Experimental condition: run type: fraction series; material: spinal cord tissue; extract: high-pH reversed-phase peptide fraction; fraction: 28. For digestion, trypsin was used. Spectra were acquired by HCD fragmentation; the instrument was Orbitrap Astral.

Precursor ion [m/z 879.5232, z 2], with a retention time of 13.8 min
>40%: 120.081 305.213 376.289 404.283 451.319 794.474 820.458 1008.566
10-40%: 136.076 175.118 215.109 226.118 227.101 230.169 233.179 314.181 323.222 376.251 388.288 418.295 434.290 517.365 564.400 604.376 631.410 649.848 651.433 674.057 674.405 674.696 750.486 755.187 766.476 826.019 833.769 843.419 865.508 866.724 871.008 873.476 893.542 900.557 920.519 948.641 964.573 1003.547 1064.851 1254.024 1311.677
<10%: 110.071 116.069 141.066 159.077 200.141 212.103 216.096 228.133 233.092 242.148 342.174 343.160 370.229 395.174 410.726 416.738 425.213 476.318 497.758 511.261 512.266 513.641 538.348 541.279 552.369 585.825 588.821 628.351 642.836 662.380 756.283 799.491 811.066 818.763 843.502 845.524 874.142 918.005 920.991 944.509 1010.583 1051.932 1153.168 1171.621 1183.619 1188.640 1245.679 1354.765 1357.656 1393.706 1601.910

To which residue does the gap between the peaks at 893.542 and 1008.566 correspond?
They sit 115.024 apart, and that matches aspartate (D) (residue mass 115.027).

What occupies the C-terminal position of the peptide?
Lysine, i.e. K.

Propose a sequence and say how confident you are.
- (+304.21)-VLNYVDWIK(+304.21) (prob. 99%)

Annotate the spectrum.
[(451.319, "y1"), (564.400, "y2"), (750.486, "y3"), (865.508, "y4"), (964.573, "y5"), (1354.765, "y8"), (404.283, "b1"), (517.365, "b2"), (631.410, "b3"), (794.474, "b4"), (893.542, "b5"), (1008.566, "b6"), (434.290, "y1-NH3"), (376.289, "a1"), (766.476, "a4"), (871.008, "precursor-NH3++"), (136.076, "Imm-Y"), (305.213, "tag ion")]

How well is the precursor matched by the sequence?
With a calculated m/z of 879.5259, the error comes to -3.1 ppm.

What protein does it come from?
Complement C1r subcomponent (C1R, P00736), residues 690 to 698.

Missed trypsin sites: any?
No missed sites.